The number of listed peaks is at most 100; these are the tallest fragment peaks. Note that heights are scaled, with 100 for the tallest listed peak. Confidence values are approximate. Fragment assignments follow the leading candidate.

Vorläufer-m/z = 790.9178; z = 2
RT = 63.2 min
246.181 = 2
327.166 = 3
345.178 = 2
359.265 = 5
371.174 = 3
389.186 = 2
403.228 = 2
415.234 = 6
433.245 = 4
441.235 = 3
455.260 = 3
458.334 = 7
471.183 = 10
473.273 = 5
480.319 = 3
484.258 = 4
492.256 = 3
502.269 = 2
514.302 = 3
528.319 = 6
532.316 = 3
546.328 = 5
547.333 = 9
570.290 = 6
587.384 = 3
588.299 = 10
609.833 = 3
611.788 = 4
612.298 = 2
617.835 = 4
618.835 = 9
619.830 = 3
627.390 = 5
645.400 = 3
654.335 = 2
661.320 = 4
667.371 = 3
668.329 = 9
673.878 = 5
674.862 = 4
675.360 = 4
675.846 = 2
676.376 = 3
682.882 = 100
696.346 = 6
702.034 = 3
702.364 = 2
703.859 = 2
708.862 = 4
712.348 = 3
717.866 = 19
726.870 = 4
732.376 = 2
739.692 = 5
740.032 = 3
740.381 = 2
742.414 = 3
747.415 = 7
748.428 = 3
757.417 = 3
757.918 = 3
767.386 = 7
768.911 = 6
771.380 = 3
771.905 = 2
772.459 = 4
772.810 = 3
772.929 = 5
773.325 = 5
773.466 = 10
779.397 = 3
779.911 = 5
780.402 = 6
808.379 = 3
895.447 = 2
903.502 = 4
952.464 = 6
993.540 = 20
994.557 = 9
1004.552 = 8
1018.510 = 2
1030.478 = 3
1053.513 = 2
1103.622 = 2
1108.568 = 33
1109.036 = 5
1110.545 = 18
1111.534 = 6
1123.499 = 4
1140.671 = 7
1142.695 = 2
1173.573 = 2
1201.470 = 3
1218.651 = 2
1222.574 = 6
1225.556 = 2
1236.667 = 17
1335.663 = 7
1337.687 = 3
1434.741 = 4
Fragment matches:
- y2, 246.18
- b3-H2O, 327.17
- b3, 345.18
- y3, 359.27
- b4-H2O, 455.26
- y4, 458.33
- b4, 473.27
- b5-H2O, 570.29
- y5, 587.38
- b5, 588.30
- y10-H2O²⁺, 609.83
- b10²⁺, 611.79
- y10²⁺, 618.84
- b11²⁺, 668.33
- y11-H2O²⁺, 673.88
- y11²⁺, 682.88
- b12-H2O²⁺, 708.86
- b12²⁺, 717.87
- y6, 773.47
- b7, 808.38
- y8, 993.54
- y9, 1108.57
- b9, 1123.50
- y10-H2O, 1218.65
- b10, 1222.57
- y10, 1236.67
- b11, 1335.66
- b12, 1434.74
Top hit: TDKKDGYWEVIVK
Confidence: 99%
Not ruled out: none
Modifications: none; Calculated monoisotopic mass: 1579.8246 Da; Error: -2.3 ppm; Intensity explained: 50%; Bond coverage: 10 of 12; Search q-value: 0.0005; Measured neutral mass: 1579.821 Da; Residues whose order the peaks leave open: T1-D2, G6-Y7

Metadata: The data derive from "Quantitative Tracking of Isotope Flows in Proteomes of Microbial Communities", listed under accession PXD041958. Experimental condition: organism: acid mine drainage microbial community; material: biofilm; time: time point 0; setting: laboratory bioreactor, 40 °C, aerobic. Digestion protease: trypsin. Spectra were acquired by CID fragmentation; the instrument was LTQ Orbitrap Velos.